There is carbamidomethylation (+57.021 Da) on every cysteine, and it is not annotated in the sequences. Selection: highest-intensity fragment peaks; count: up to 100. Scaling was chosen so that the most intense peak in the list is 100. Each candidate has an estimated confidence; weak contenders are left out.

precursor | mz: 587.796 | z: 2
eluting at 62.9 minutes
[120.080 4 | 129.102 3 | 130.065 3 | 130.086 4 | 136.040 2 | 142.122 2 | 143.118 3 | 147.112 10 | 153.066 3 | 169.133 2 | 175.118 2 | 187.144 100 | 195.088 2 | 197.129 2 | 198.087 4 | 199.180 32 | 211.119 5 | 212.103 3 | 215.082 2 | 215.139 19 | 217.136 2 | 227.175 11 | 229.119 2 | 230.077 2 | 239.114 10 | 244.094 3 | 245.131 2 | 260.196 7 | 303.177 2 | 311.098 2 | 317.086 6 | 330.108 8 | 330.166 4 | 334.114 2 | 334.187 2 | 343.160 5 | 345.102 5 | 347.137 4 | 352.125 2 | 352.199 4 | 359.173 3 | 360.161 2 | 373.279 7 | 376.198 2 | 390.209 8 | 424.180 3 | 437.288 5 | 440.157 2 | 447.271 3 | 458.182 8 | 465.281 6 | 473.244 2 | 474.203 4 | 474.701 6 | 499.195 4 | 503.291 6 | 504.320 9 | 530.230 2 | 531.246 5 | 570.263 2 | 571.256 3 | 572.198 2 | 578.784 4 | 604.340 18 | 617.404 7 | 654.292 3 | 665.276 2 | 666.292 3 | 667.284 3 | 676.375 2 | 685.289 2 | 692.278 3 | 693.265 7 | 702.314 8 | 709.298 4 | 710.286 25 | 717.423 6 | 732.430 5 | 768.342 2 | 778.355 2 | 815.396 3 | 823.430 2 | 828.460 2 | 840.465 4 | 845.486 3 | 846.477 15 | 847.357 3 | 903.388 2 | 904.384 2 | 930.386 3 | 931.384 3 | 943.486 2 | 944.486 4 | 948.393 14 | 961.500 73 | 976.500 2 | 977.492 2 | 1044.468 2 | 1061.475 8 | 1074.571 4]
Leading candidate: (fo)-WDQLTLSQR (40%)
Marked peaks: y1 175.118; y2 303.177; y3 390.209; y4 503.291; y5 604.340; y6 717.423; y7 845.486; b1 215.082; b2 330.108; b4 571.256; y7-NH3 828.460; y8-NH3 943.486; b3-H2O 440.157; b5-H2O 654.292; b6-NH3 768.342; parent-H2O(2+) 578.784

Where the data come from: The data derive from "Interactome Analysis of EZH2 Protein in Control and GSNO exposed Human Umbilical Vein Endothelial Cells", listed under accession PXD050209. Organism(s): Homo sapiens. Sample conditions: strain: HUVEC; material: endothelial cell lysate; extract: EZH2 immunoprecipitate. Digestion of the proteins employed trypsin. The spectra come from Orbitrap Exploris 240, and fragmentation was by HCD.